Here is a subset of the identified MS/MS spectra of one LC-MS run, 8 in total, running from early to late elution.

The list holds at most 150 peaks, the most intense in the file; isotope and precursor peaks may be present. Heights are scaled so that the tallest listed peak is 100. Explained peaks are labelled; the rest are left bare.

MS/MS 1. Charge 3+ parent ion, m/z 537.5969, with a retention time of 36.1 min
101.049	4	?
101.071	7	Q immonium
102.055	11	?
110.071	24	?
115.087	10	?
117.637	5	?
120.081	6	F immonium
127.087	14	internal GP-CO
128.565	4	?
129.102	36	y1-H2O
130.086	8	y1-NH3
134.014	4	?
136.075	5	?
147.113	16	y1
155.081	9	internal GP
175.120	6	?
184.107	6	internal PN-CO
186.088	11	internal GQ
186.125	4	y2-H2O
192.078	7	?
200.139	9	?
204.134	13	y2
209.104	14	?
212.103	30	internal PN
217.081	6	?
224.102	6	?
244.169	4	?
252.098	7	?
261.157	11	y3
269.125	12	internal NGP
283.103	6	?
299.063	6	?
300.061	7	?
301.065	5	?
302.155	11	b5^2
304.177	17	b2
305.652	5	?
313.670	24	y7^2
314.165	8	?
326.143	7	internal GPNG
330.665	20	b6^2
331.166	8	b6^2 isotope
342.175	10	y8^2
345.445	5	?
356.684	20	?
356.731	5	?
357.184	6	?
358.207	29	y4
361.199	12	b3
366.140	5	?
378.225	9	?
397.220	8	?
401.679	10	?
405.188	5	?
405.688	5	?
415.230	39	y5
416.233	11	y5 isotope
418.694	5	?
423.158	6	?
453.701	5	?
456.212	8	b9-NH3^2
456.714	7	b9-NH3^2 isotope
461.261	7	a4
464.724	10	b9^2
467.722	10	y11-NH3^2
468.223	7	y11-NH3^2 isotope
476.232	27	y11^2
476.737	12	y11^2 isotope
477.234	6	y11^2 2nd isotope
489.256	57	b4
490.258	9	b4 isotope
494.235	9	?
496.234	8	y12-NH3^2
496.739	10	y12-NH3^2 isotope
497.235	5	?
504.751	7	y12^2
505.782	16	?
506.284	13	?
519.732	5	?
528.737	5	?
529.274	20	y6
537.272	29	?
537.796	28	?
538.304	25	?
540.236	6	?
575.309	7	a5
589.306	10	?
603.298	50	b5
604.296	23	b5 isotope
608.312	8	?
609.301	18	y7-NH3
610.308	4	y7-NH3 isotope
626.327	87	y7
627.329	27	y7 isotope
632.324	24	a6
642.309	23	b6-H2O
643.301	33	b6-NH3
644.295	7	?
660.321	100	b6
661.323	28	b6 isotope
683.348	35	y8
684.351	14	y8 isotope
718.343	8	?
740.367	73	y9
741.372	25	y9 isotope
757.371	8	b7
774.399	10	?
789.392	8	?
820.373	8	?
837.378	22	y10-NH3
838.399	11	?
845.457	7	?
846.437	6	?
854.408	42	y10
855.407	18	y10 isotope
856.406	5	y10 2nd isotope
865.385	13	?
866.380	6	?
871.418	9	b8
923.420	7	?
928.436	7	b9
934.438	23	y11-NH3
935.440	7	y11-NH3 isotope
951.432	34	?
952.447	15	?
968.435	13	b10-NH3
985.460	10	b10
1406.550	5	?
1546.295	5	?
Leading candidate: RFGQNGPNGGPNGPGGK
ID confidence: confident
Explained intensity: 70% | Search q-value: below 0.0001

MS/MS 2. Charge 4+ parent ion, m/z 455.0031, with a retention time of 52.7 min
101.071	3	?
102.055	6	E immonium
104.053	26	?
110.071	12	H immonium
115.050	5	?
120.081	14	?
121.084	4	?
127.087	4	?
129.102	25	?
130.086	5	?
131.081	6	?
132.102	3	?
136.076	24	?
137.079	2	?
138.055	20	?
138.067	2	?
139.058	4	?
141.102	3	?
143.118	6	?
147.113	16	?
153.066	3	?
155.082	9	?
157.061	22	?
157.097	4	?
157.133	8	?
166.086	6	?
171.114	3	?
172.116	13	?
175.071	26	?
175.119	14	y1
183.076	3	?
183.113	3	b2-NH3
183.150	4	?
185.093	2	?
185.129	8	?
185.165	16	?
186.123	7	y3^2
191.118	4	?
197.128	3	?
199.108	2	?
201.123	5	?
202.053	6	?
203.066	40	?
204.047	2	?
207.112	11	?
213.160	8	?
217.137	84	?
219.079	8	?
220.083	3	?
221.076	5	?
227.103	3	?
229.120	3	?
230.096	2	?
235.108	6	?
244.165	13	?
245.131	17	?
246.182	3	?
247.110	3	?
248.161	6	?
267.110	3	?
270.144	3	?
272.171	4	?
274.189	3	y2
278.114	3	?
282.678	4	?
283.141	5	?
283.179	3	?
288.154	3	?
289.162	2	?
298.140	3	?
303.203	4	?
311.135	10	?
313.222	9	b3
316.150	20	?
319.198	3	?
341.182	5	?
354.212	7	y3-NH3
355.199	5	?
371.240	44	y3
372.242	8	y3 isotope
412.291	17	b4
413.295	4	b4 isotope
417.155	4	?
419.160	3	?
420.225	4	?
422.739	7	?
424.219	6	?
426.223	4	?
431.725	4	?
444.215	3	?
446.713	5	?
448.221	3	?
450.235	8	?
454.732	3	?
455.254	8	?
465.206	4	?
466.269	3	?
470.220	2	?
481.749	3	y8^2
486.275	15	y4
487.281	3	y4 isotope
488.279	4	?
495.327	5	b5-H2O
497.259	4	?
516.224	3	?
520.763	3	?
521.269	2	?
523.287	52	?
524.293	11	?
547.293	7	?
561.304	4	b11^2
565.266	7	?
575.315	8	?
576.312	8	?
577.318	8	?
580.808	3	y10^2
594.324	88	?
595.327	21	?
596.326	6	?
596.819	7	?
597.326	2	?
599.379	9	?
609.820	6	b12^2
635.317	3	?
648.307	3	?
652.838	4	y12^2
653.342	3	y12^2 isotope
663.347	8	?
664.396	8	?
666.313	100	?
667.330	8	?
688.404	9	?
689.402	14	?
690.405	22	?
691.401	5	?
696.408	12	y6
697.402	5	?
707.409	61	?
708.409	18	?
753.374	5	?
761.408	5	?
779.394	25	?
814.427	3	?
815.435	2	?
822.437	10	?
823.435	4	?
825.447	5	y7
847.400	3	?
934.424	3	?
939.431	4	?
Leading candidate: KAIVTSGPTHEPIDPVR
ID confidence: probable
Explained intensity: 13% | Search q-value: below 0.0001
Likely interfering peptide: SDLAGYGVK (2+, m/z 455.24): y1 147.113, b2 203.066, y2 246.182, y3 303.203, b3 316.150, y4 466.269, y5 523.287, y6 594.324, y7 707.409, y8 822.437

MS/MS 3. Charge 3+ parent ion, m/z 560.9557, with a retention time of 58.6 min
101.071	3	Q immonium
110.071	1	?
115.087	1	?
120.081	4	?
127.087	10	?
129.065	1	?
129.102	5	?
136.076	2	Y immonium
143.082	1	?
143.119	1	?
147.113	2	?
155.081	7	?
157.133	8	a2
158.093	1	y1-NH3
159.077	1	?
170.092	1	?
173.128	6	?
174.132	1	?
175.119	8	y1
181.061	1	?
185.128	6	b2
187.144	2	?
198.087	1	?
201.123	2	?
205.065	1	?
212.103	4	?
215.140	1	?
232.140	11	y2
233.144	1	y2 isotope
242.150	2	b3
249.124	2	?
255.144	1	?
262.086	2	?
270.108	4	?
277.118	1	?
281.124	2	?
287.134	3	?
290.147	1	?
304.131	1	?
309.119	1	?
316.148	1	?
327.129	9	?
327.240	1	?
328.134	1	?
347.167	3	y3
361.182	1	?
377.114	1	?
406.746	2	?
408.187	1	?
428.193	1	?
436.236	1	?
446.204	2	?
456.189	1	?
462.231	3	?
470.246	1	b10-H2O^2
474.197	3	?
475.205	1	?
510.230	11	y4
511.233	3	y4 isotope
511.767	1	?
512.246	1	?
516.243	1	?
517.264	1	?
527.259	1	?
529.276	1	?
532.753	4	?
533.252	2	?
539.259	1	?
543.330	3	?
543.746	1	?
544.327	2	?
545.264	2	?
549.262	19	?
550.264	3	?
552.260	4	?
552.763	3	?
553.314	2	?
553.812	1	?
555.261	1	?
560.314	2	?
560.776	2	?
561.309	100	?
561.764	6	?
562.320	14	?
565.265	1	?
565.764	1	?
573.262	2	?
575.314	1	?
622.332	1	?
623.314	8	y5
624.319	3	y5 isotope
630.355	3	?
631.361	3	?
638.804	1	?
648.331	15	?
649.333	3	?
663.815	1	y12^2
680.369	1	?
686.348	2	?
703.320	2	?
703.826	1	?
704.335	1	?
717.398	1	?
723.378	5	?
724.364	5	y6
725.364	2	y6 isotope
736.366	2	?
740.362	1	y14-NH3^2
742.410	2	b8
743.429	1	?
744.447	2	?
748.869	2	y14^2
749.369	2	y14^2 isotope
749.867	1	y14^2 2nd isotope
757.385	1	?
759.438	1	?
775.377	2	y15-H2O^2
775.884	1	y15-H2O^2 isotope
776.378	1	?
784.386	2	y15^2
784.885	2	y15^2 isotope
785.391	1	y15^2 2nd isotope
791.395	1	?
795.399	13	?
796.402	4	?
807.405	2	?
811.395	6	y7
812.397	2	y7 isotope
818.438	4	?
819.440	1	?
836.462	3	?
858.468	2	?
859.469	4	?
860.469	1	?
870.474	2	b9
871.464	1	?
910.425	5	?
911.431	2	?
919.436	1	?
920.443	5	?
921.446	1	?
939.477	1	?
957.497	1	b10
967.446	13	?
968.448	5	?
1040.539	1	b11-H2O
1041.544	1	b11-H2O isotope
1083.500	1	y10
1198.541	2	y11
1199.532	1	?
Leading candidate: LAGLKDSGQSTLYDGR
ID confidence: confident
Explained intensity: 22% | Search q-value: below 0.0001
Likely interfering peptide: GPGDFVSTADR (2+, m/z 561.26): b2 155.081, b3 212.103, y2 290.147, b4 327.129, y3 361.182, y4 462.231, b5 474.197, y5 549.262, b6 573.262, y6 648.331, y7 795.399, y8 910.425, y9 967.446

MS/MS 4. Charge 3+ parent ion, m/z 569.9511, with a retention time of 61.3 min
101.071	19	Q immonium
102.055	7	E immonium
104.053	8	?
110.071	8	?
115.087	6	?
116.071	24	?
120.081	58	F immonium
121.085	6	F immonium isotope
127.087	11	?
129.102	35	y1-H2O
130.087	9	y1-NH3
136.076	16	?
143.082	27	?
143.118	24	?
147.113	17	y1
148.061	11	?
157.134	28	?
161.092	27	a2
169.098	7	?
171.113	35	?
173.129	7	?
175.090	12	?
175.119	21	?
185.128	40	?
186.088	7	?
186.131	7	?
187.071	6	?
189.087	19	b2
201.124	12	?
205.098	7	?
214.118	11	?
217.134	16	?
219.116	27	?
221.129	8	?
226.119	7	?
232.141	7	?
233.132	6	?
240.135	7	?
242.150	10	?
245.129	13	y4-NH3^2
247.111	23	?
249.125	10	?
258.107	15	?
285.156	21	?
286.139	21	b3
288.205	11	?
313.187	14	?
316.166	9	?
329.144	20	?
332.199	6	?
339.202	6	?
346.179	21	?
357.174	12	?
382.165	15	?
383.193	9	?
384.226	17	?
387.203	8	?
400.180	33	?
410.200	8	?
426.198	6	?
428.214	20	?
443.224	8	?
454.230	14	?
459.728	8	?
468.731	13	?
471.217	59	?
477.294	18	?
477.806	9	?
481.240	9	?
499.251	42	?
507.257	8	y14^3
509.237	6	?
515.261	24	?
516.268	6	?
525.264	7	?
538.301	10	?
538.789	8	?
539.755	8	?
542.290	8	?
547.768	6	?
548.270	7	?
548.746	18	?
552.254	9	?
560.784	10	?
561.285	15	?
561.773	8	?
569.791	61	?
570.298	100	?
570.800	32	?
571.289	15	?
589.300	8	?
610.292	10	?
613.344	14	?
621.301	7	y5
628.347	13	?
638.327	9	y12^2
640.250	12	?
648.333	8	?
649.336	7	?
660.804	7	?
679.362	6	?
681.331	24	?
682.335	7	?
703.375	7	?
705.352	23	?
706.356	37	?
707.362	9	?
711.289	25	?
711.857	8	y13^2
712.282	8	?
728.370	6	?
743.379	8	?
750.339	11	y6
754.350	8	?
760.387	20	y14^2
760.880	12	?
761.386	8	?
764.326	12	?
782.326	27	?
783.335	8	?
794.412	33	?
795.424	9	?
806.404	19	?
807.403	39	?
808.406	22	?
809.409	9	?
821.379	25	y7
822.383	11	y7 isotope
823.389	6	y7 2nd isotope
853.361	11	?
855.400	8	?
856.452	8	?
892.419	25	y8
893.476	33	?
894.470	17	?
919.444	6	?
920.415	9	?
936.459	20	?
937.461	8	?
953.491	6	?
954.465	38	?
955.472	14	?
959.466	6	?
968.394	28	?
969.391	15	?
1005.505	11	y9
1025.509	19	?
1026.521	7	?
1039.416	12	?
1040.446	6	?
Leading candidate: STPFAAQIAAEDC(cam)AKK
ID confidence: confident
Explained intensity: 16% | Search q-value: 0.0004 | Protein: Small ribosomal subunit protein uS11 (rpsK, Q1MIB8)

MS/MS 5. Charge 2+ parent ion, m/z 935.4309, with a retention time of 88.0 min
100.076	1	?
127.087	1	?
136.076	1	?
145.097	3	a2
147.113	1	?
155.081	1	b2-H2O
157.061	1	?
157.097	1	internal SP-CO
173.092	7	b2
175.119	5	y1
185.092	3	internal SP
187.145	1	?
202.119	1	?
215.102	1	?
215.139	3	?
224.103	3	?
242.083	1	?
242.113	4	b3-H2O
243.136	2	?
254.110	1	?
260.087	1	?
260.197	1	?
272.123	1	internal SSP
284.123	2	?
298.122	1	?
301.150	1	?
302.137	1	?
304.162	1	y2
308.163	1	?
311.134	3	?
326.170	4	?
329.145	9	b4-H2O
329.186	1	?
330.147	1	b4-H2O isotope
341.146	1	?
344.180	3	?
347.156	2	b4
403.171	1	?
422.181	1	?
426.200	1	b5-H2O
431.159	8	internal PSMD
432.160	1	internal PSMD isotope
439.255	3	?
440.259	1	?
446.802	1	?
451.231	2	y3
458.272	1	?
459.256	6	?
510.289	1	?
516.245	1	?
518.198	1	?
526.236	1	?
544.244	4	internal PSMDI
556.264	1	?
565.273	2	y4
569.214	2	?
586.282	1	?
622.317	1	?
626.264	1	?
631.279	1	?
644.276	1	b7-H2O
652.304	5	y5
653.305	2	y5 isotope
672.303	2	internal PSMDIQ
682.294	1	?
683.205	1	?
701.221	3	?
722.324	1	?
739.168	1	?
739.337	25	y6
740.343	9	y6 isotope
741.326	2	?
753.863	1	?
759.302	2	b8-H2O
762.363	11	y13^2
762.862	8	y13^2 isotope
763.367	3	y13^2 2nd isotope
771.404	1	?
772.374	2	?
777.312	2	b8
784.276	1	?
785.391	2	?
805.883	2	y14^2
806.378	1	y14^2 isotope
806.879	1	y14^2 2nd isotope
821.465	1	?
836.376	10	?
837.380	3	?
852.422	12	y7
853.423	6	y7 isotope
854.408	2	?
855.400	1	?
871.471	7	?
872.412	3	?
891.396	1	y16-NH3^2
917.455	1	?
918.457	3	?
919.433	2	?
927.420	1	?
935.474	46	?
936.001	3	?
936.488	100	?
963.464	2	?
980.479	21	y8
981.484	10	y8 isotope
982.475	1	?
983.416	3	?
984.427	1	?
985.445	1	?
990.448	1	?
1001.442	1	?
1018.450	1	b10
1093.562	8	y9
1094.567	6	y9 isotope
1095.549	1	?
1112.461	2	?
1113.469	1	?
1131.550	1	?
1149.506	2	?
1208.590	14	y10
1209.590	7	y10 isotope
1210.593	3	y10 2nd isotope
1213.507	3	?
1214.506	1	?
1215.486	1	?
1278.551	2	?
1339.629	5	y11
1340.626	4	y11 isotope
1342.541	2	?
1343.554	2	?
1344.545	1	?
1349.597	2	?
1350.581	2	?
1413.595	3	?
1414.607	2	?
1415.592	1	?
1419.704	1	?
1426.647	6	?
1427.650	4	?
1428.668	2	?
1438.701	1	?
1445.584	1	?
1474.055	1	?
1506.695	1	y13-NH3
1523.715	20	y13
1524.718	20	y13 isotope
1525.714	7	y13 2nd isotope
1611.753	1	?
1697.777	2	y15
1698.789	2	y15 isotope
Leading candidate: ATSSPSMDIQISSNFER
ID confidence: confident
Explained intensity: 47% | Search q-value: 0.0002

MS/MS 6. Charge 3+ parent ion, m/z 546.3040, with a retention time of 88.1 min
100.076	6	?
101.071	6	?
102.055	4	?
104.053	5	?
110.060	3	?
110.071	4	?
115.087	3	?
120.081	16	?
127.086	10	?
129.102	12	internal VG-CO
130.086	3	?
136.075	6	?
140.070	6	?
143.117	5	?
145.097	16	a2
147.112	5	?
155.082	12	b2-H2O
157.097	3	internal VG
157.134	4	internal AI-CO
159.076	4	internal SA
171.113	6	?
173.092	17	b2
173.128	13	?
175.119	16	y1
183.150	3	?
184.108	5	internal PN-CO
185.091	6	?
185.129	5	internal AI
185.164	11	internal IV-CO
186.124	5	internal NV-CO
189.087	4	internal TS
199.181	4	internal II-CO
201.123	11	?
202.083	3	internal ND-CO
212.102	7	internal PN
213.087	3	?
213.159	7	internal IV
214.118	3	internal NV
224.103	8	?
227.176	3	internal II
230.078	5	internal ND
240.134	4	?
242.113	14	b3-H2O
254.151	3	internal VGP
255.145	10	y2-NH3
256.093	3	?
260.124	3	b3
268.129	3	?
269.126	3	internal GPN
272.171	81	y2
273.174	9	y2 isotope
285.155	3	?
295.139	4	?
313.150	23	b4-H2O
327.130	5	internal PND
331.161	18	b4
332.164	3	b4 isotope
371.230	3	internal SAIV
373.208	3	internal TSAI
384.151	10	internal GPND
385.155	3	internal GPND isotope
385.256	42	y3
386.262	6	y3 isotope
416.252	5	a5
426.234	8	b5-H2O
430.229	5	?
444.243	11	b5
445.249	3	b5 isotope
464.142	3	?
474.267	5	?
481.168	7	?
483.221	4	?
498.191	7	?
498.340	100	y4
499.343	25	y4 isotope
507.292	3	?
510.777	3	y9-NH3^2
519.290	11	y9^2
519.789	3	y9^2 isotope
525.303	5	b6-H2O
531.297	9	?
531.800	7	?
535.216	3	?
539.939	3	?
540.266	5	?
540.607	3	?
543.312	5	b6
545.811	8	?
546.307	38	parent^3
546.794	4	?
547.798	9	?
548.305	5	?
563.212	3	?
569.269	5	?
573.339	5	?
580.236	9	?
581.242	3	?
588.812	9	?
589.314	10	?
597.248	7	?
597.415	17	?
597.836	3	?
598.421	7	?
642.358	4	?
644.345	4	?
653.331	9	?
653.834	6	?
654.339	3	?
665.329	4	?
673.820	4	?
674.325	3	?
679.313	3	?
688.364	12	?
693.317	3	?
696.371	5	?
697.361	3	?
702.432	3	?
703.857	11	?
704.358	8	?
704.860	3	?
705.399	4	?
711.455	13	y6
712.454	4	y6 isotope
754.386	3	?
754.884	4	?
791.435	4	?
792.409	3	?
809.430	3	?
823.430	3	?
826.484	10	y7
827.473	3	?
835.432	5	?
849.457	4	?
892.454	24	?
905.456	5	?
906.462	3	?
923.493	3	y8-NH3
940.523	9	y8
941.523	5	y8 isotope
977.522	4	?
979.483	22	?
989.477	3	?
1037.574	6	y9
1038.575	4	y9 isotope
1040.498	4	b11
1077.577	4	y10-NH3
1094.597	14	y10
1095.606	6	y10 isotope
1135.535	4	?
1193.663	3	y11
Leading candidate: ATSAIVGPNDNVIIPR
ID confidence: confident
Explained intensity: 58% | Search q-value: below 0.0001
Likely interfering peptide: LSGFDVDLAR (2+, m/z 546.79): b2 201.123, y4 474.267, y5 573.339, y6 688.364, y7 835.432, y8 892.454, y9 979.483

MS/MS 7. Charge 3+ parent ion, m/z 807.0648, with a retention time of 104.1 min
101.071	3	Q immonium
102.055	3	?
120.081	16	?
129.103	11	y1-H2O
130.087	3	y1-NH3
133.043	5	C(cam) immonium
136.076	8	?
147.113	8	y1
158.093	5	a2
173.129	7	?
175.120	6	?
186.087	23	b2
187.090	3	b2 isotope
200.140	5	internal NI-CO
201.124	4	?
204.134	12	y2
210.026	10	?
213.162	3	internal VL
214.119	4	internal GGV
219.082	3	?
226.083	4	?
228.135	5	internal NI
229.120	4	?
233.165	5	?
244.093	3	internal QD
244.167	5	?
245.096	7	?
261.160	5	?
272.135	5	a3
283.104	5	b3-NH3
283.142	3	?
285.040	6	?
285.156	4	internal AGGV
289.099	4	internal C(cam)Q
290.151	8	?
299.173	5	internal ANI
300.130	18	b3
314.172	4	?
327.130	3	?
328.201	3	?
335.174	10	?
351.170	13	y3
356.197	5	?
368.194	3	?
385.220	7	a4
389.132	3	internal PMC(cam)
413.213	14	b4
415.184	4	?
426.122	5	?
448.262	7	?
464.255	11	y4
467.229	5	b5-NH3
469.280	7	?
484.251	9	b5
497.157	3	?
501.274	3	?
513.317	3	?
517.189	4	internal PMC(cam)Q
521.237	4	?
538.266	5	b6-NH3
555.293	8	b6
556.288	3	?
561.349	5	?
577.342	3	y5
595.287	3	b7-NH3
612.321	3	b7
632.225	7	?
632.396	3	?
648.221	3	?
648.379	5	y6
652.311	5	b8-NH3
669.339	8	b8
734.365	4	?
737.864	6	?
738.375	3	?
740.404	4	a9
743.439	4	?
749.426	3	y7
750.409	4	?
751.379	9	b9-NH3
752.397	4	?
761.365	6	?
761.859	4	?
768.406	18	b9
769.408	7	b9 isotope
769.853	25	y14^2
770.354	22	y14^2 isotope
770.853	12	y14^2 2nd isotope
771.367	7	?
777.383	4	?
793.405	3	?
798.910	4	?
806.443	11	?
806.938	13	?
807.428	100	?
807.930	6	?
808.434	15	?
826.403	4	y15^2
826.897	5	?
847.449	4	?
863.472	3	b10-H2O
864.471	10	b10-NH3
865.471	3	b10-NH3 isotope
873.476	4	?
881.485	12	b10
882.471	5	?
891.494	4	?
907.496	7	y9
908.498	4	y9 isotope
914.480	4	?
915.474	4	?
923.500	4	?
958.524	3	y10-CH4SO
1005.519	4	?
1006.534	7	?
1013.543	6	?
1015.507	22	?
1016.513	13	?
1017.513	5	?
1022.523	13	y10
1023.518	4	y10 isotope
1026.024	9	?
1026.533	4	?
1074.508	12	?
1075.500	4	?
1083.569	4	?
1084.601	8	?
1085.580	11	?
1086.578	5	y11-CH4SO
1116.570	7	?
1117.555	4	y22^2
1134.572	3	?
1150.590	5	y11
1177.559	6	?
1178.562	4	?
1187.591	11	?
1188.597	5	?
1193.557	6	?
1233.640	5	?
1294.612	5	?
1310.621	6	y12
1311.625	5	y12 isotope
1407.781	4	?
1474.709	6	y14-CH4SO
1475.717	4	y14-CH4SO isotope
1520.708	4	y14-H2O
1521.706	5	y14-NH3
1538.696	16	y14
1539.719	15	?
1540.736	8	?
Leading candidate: NANIAAGGVLPMC(cam)QDTGTAIIM(ox)GK
ID confidence: confident
Explained intensity: 43% | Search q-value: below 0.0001

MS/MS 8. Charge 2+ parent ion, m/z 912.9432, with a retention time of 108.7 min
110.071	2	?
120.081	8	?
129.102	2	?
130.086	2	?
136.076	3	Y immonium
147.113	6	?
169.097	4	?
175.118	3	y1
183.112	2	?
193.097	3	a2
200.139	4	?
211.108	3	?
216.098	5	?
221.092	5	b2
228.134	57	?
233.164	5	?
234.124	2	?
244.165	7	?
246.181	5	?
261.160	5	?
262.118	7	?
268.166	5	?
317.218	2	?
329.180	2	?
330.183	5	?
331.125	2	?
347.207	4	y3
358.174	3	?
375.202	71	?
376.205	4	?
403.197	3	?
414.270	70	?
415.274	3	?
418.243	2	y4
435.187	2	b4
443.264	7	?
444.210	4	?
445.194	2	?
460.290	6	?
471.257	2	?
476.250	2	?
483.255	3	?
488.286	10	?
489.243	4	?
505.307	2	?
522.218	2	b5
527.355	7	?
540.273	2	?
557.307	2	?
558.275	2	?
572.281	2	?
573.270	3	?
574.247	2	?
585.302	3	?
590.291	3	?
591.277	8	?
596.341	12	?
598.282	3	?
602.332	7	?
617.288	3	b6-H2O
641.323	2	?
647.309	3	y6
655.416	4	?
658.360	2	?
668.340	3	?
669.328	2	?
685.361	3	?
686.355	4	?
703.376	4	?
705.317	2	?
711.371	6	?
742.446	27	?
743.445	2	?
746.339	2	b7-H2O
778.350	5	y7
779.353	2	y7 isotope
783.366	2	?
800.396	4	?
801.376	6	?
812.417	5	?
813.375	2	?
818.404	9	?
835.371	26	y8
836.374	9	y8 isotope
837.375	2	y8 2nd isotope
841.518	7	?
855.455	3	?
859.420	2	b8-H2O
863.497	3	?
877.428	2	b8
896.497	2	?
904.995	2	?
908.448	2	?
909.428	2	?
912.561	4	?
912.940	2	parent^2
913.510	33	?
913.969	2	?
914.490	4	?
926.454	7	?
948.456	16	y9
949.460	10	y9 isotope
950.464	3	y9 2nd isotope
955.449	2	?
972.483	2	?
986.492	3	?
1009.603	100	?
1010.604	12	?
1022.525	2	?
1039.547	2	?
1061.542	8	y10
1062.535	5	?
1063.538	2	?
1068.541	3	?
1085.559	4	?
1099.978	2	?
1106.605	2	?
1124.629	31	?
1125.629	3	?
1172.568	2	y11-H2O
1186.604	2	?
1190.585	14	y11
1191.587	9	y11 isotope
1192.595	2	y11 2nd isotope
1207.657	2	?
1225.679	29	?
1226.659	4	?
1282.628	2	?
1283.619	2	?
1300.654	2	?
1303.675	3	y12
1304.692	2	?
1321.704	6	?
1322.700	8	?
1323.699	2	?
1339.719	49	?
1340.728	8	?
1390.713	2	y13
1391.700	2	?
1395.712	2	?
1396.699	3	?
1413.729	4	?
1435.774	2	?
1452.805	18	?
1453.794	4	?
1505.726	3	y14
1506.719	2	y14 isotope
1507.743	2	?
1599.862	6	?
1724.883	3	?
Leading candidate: GYVDSIEIIGMNDATAR
ID confidence: probable
Explained intensity: 15% | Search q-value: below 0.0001

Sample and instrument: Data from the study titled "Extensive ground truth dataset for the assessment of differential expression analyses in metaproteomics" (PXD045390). The protease here was trypsin. Instrument = Orbitrap Exploris 480; fragmentation = HCD.